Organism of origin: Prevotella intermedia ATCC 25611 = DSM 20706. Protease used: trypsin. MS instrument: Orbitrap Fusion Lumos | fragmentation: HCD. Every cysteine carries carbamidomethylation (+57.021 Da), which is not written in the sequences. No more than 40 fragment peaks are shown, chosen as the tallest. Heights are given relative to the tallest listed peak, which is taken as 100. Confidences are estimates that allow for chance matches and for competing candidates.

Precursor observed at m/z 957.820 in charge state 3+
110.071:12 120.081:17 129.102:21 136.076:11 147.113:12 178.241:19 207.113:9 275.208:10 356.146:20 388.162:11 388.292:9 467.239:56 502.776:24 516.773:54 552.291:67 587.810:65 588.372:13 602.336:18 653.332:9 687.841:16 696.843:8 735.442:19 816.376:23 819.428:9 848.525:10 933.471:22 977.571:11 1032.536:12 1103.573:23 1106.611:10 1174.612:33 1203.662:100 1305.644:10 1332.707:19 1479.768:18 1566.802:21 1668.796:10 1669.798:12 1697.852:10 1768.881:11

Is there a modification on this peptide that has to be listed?
No, there is none to report.

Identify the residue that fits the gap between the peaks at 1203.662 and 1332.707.
Observed 129.045, residue mass 129.043, matched to glutamate (E).

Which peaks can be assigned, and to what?
- y_1 +K, 147.113
- y_2 +K, 275.208
- y_3 +I, 388.292
- y_5 +AE, 588.372
- y_6 +F, 735.442
- y_7 +I, 848.525
- y_8 +E, 977.571
- y_9 +E, 1106.611
- y_10 +P, 1203.662
- y_10++, 602.336
- y_11 +E, 1332.707
- y_12 +F, 1479.768
- y_13 +S, 1566.802
- y_14 +M, 1697.852
- y_15 +A, 1768.881
- b_7, 819.428
- b_8 +N, 933.471
- b_8++, 467.239
- b_9 +V, 1032.536
- b_9++, 516.773
- b_10 +A, 1103.573
- b_10++, 552.291
- b_11 +A, 1174.612
- b_11++, 587.810
- b_12 +M, 1305.644
- b_12++, 653.332
- b_13++ +S, 696.843
- b_15 +FE, 1668.796
- y_1-H2O, 129.102
- b_13-H2O++, 687.841
- int(EPE), 356.146
- immonium H, 110.071
- immonium F, 120.081
- b_15 13C, 1669.798

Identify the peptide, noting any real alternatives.
1) LIHHNGFNVAAMSFEPEEIFAEIKK (almost certain, 99%)

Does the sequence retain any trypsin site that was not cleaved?
Missed after K24; count 1.

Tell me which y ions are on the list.
y1, y2, y3, y5, y6, y7, y8, y9, y10, y11, y12, y13, y14 and y15.

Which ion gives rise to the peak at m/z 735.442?
The peak at m/z 735.442 is the ion y_6, which here means the last 6 residues (FAEIKK), charge 1+.

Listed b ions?
b7, b8, b9, b10, b11, b12, b13 and b15.